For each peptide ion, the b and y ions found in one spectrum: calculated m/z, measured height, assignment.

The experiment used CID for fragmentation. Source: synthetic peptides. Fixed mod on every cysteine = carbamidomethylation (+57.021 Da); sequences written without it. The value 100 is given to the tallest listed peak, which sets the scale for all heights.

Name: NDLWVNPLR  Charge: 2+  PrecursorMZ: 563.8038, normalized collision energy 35
598.37 : 100% (y5)
784.45 : 93% (y6)
529.24 : 59% (b4)
343.16 : 58% (b3)
499.30 : 56% (y4)
628.31 : 34% (b5)
506.78 : 22% (y8^2)
897.53 : 21% (y7)
385.26 : 20% (y3)
449.27 : 13% (y7^2)
230.08 : 11% (b2)
742.35 : 11% (b6)
952.49 : 3% (b8)
175.12 : 2% (y1)
288.20 : 1% (y2)
839.40 : 1% (b7)
1012.56 : 1% (y8)
392.73 : 1% (y6^2)
250.15 : 1% (y4^2)

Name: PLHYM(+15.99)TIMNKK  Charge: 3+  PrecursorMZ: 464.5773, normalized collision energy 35
591.29 : 100% (y9^2)
520.29 : 66% (y4)
647.84 : 27% (y10^2)
522.76 : 25% (y8^2)
389.25 : 23% (y3)
348.20 : 14% (b3)
559.26 : 14% (b9^2)
759.35 : 14% (b6)
380.18 : 13% (b6^2)
633.38 : 11% (y5)
502.24 : 11% (b8^2)
734.42 : 11% (y6)
329.65 : 10% (b5^2)
623.31 : 9% (b10^2)
211.14 : 9% (b2)
436.72 : 8% (b7^2)
441.23 : 5% (y7^2)
658.30 : 5% (b5)
511.27 : 5% (b4)
147.11 : 4% (y1)
367.72 : 4% (y6^2)
260.65 : 4% (y4^2)
872.43 : 4% (b7)
317.19 : 4% (y5^2)
1117.52 : 2% (b9)
1003.47 : 2% (b8)
275.21 : 2% (y2)
881.46 : 2% (y7)
256.14 : 2% (b4^2)
1044.52 : 1% (y8)
195.13 : 1% (y3^2)
138.11 : 1% (y2^2)

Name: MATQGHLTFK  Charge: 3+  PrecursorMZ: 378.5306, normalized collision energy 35
203.08 : 100% (b2)
702.39 : 40% (y6)
415.73 : 38% (y7^2)
351.70 : 37% (y6^2)
508.31 : 31% (y4)
395.23 : 20% (y3)
313.64 : 13% (b6^2)
294.18 : 9% (y2)
147.11 : 7% (y1)
323.19 : 7% (y5^2)
830.45 : 6% (y7)
645.37 : 6% (y5)
432.19 : 6% (b4)
370.18 : 5% (b7^2)
420.71 : 3% (b8^2)
254.66 : 3% (y4^2)
489.21 : 3% (b5)
626.27 : 2% (b6)
840.40 : 2% (b8)
198.12 : 1% (y3^2)
739.36 : 1% (b7)
931.50 : 1% (y8)

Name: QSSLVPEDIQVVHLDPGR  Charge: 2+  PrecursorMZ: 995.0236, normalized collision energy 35
1474.76 : 100% (y13)
329.19 : 58% (y3)
737.89 : 47% (y13^2)
694.36 : 29% (y6)
1660.85 : 26% (b15)
1133.64 : 20% (y10)
793.43 : 14% (y7)
515.28 : 7% (b5)
1020.56 : 7% (y9)
444.22 : 7% (y4)
892.50 : 6% (y8)
787.42 : 6% (y14^2)
1295.68 : 6% (b12)
887.48 : 5% (y16^2)
557.30 : 5% (y5)
1545.83 : 5% (b14)
930.99 : 4% (y17^2)
1432.74 : 4% (b13)
1248.67 : 4% (y11)
1573.83 : 3% (y14)
856.40 : 3% (b8)
1196.62 : 2% (b11)
830.93 : 2% (b15^2)
741.38 : 2% (b7)
567.32 : 2% (y10^2)
969.49 : 1% (b9)
416.21 : 1% (b4)
1097.55 : 1% (b10)
773.42 : 1% (b14^2)
1377.71 : 1% (y12)
624.84 : 1% (y11^2)
879.46 : 1% (b16^2)
689.36 : 1% (y12^2)
1686.92 : 1% (y15)
1814.93 : 1% (b17)
612.34 : 1% (b6)
303.13 : 1% (b3)

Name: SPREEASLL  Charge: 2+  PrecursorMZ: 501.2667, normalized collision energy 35
435.72 : 100% (b8^2)
870.43 : 41% (b8)
757.35 : 30% (b7)
670.32 : 17% (b6)
245.19 : 12% (y2)
599.28 : 7% (b5)
332.22 : 5% (y3)
403.26 : 3% (y4)
379.18 : 3% (b7^2)
341.19 : 3% (b3)
470.24 : 2% (b4)
409.22 : 2% (y7^2)
335.66 : 2% (b6^2)
457.75 : 1% (y8^2)
661.34 : 1% (y6)
817.44 : 1% (y7)
300.14 : 1% (b5^2)
532.30 : 1% (y5)
185.09 : 1% (b2)

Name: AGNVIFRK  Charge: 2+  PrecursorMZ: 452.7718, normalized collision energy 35
563.37 : 100% (y4)
417.25 : 30% (y7^2)
243.11 : 26% (b3)
388.74 : 26% (y6^2)
342.18 : 20% (b4)
662.43 : 19% (y5)
776.48 : 10% (y6)
758.43 : 10% (b7)
303.21 : 7% (y2)
331.72 : 2% (y5^2)
147.11 : 2% (y1)
602.33 : 1% (b6)
833.50 : 1% (y7)
129.07 : 1% (b2)
282.19 : 1% (y4^2)
455.26 : 1% (b5)

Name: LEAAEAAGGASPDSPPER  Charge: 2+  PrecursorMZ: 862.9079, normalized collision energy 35
797.38 : 100% (y7)
884.41 : 82% (y8)
1069.49 : 81% (y11)
498.27 : 76% (y4)
841.41 : 67% (b10)
1227.55 : 54% (b14)
928.44 : 53% (b11)
1140.52 : 45% (b13)
1140.53 : 45% (y12)
585.29 : 42% (b6)
585.30 : 42% (y5)
1012.47 : 36% (y10)
770.37 : 29% (b9)
713.35 : 27% (b8)
656.33 : 27% (b7)
955.45 : 24% (y9)
1211.57 : 19% (y13)
700.33 : 10% (y6)
401.21 : 9% (y3)
478.23 : 7% (y9^2)
806.37 : 7% (y17^2)
514.25 : 7% (b5)
1411.64 : 6% (y15)
706.33 : 6% (y15^2)
1340.61 : 5% (y14)
741.84 : 5% (y16^2)
1324.60 : 4% (b15)
535.25 : 4% (y11^2)
314.17 : 4% (b3)
606.29 : 3% (y13^2)
670.81 : 3% (y14^2)
385.21 : 3% (b4)
1550.70 : 2% (b17)
1025.49 : 1% (b12)
1421.65 : 1% (b16)
304.16 : 1% (y2)
243.13 : 1% (b2)

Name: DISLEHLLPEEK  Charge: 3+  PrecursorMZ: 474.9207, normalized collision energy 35
597.82 : 100% (y10^2)
229.12 : 18% (b2)
502.25 : 8% (y4)
554.31 : 6% (y9^2)
461.26 : 6% (b8^2)
497.76 : 4% (y8^2)
316.15 : 1% (b3)
276.16 : 1% (y2)
251.63 : 1% (y4^2)
429.23 : 1% (b4)
921.50 : 1% (b8)
574.30 : 1% (b10^2)
808.42 : 1% (b7)
433.24 : 1% (y7^2)
615.33 : 1% (y5)
638.82 : 1% (b11^2)
404.71 : 1% (b7^2)
654.36 : 1% (y11^2)
558.28 : 1% (b5)
728.42 : 1% (y6)
405.20 : 1% (y3)
509.78 : 1% (b9^2)
695.34 : 1% (b6)
147.11 : 1% (y1)
994.52 : 1% (y8)
203.10 : 1% (y3^2)
364.71 : 1% (y6^2)
348.17 : 1% (b6^2)

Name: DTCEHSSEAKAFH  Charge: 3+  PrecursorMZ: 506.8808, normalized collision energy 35
651.78 : 100% (y11^2)
287.16 : 38% (y5^2)
682.28 : 34% (b12^2)
643.21 : 26% (b5)
438.71 : 22% (y8^2)
573.23 : 20% (b10^2)
573.31 : 20% (y5)
571.76 : 18% (y10^2)
156.08 : 18% (y1)
374.18 : 14% (y3)
473.66 : 12% (b8^2)
217.08 : 9% (b2)
946.32 : 9% (b8)
608.75 : 8% (b11^2)
395.20 : 8% (y7^2)
702.30 : 8% (y12^2)
702.36 : 8% (y6)
730.25 : 6% (b6)
377.11 : 5% (b3)
303.15 : 5% (y2)
876.42 : 5% (y8)
789.39 : 4% (y7)
409.14 : 4% (b7^2)
817.28 : 3% (b7)
251.64 : 3% (y4^2)
351.68 : 3% (y6^2)
1017.36 : 2% (b9)
365.63 : 2% (b6^2)
322.11 : 1% (b5^2)
502.28 : 1% (y4)
1013.48 : 1% (y9)
152.08 : 1% (y2^2)
507.24 : 1% (y9^2)
1145.45 : 1% (b10)
509.18 : 1% (b9^2)

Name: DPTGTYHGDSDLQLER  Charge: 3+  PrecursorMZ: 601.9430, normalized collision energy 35
745.85 : 100% (y13^2)
796.37 : 78% (y14^2)
545.30 : 41% (y4)
417.25 : 33% (y3)
658.39 : 19% (y5)
694.29 : 17% (b13^2)
717.34 : 15% (y12^2)
314.13 : 14% (b3)
1032.50 : 12% (y9)
860.45 : 11% (y7)
630.26 : 11% (b12^2)
666.81 : 11% (y11^2)
573.72 : 11% (b11^2)
213.09 : 8% (b2)
304.16 : 8% (y2)
472.69 : 8% (b9^2)
585.28 : 7% (y10^2)
750.83 : 7% (b14^2)
773.42 : 7% (y6)
329.70 : 6% (y5^2)
844.90 : 5% (y15^2)
815.35 : 4% (b15^2)
516.75 : 4% (y9^2)
415.18 : 4% (b8^2)
1146.43 : 3% (b11)
516.21 : 3% (b10^2)
273.16 : 3% (y4^2)
975.47 : 3% (y8)
772.33 : 2% (b7)
386.67 : 2% (b7^2)
175.12 : 2% (y1)
387.21 : 2% (y6^2)
371.16 : 2% (b4)
635.27 : 2% (b6)
430.73 : 2% (y7^2)
1031.41 : 2% (b10)
1259.52 : 1% (b12)
944.37 : 1% (b9)
829.35 : 1% (b8)
488.24 : 1% (y8^2)
1169.55 : 1% (y10)
209.13 : 1% (y3^2)
1387.58 : 1% (b13)
1332.62 : 1% (y11)
1433.67 : 1% (y12)
1500.66 : 1% (b14)

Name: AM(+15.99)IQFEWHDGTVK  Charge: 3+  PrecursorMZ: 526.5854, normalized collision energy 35
680.34 : 100% (y11^2)
623.80 : 9% (y10^2)
219.08 : 8% (b2)
421.71 : 7% (y7^2)
559.77 : 6% (y9^2)
753.86 : 4% (y12^2)
332.16 : 2% (b3)
656.34 : 2% (y6)
736.33 : 2% (b6)
1118.53 : 2% (y9)
842.42 : 2% (y7)
486.23 : 1% (y8^2)
460.22 : 1% (b4)
404.25 : 1% (y4)
519.28 : 1% (y5)
328.67 : 1% (y6^2)
607.29 : 1% (b5)
587.75 : 1% (b9^2)
971.46 : 1% (y8)
716.32 : 1% (b12^2)
666.79 : 1% (b11^2)
922.41 : 1% (b7)
246.18 : 1% (y2)
347.23 : 1% (y3)
260.14 : 1% (y5^2)
1231.52 : 1% (b10)
1332.57 : 1% (b11)
174.12 : 1% (y3^2)
1246.59 : 1% (y10)
530.24 : 1% (b8^2)